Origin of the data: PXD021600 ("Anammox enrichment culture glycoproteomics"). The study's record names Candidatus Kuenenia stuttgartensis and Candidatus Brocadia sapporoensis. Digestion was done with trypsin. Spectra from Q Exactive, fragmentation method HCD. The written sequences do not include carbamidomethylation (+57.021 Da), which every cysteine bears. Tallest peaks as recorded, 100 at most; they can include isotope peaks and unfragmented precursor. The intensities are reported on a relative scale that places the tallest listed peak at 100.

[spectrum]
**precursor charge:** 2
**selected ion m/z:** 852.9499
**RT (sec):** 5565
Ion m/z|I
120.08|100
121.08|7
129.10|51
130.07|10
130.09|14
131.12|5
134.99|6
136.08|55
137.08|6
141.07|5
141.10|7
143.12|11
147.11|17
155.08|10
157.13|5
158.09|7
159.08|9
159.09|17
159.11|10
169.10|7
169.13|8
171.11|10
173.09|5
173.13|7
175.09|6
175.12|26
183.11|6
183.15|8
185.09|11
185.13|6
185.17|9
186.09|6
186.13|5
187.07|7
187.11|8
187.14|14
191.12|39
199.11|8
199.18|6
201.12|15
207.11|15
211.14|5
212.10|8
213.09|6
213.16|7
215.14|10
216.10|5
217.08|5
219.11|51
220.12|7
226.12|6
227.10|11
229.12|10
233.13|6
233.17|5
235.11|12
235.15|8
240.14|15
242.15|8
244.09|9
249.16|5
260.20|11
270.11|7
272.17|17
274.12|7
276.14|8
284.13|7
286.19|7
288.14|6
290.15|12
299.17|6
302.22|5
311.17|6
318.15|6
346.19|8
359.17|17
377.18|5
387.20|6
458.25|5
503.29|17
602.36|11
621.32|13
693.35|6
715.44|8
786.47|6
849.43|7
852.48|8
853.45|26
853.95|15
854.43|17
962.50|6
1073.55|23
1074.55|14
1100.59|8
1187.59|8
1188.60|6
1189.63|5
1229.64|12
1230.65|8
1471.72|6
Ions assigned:
147.11  y1
260.20  y2
503.29  y4
602.36  y5
715.44  y6
786.47  y7
1100.59  y10
1229.64  y11
219.11  b2
290.15  b3
377.18  b4
129.10  y1-H2O
130.09  y1-NH3
359.17  b4-H2O
458.25  b5-H2O
191.12  a2
299.17  int NAL
120.08  immonium F
121.08  immonium F+i
220.12  b2+i
1230.65  y11+i
Peptide call: AFASVEEANALVNEIK
Reliability: near certain, 99%
Other possibilities: n/a
Elemental formula: C75H121N19O26; Calculated mass: 1703.8730 Da; Share of listed intensity explained: 36%; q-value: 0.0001; From protein: Uncharacterized protein (KsCSTR_14590, Q1Q1C8); Residues: 62-77; Taxon: Kuenenia stuttgartiensis; Neutral mass: 1703.885 Da; Order not fixed by the main ion series: A1-F2, E7-N9, N13-E14